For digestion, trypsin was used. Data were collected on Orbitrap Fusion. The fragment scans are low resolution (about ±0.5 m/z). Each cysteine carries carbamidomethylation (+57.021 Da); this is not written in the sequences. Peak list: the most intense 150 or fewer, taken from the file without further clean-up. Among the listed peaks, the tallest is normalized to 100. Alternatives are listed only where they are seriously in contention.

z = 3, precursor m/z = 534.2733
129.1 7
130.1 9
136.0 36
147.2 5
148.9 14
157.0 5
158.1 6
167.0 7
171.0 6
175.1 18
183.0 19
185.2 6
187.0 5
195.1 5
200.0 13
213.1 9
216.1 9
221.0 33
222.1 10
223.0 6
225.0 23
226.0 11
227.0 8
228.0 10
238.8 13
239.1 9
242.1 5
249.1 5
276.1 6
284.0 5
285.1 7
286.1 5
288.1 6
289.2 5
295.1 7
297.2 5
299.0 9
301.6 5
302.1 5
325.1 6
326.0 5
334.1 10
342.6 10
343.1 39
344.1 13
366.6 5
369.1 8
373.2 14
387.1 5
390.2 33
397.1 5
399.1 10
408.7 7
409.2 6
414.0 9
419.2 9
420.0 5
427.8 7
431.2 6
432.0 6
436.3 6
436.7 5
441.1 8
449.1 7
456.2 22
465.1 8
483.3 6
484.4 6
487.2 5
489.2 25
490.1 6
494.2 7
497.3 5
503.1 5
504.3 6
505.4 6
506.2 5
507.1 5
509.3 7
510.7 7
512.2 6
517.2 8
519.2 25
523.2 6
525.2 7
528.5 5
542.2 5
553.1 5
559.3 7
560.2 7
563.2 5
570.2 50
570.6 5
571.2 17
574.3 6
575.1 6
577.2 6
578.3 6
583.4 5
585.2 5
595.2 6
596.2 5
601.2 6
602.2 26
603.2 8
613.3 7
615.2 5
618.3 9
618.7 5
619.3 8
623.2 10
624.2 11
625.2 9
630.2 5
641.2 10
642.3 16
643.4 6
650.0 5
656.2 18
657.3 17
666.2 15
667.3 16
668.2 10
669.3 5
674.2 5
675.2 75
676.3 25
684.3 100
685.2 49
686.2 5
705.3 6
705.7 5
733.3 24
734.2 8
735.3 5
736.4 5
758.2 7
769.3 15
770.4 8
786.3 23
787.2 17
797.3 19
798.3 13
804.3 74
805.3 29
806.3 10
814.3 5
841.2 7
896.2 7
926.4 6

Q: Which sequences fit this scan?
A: RADLNNLEGEVNTR
Certainty: 0.99
Also possible: none found

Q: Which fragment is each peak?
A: 175.1 y1, 200.0 a2, 228.0 b2, 276.1 y2, 342.6 b6 2+, 343.1 b3, 390.2 y3, 399.1 b7 2+, 456.2 b4, 489.2 y4, 490.1 y4 iso1, 570.2 b5, 618.3 y5, 656.2 a6, 666.2 b6-H2O, 667.3 b6-NH3, 675.2 y6, 676.3 y6 iso1, 684.3 b6, 685.2 b6 iso1, 797.3 b7, 804.3 y7, 805.3 y7 iso1, 926.4 b8

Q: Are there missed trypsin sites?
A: 1 skipped, after R1.

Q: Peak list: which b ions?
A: b2, b3, b4, b5, b6, b7 and b8.